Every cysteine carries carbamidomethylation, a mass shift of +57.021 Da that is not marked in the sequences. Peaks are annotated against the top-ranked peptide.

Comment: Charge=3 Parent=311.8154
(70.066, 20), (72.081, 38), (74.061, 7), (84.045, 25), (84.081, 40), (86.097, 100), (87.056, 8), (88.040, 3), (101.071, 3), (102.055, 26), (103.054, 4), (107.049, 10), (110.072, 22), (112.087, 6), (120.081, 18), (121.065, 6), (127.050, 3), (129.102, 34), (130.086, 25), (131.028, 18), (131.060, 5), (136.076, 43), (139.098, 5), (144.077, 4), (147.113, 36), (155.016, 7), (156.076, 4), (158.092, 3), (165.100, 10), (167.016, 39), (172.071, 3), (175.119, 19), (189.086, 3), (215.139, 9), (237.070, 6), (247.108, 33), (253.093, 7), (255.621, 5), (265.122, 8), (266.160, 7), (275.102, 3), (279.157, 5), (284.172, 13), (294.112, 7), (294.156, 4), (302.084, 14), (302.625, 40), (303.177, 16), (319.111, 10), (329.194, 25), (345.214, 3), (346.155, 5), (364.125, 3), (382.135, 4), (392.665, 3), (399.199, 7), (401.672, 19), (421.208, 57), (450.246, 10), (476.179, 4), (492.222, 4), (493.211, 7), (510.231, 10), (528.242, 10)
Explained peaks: y1 (147.113) | y1^2 (74.061) | y2 (284.172) | y3 (399.199) | y4 (528.242) | y5^2 (346.155) | y1-H2O (129.102) | y1-NH3 (130.086) | y2-H2O (266.160) | y4-H2O (510.231) | y4-H2O^2 (255.621) | y6-H2O^2 (401.672) | a2 (215.139) | int. EDH-H2O (364.125) | int. EDH (382.135) | imm E-H2O (84.045) | imm K-NH3 (84.081) | imm L/I (86.097) | imm D (88.040) | imm E (102.055) | imm H (110.072) | imm Y (136.076)
First choice: LEYEDHK
Confidence: 0.99
Also possible: none found
Modified residues: none; Formula: C41H60N10O15; Monoisotopic mass: 932.4240 Da; Precursor error: +0.4 ppm; Bonds covered: 5 of 6; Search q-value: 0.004; Measured neutral mass: 932.424 Da; Specificity: one end was not made by the enzyme; Order taken from the database: L1-E2

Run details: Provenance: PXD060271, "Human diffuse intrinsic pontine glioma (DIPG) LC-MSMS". The sample comes from Homo sapiens. Sample conditions: material: cells; extract: anti-Flag immunoprecipitation. The sample was digested using trypsin. Acquired on Q Exactive HF with HCD.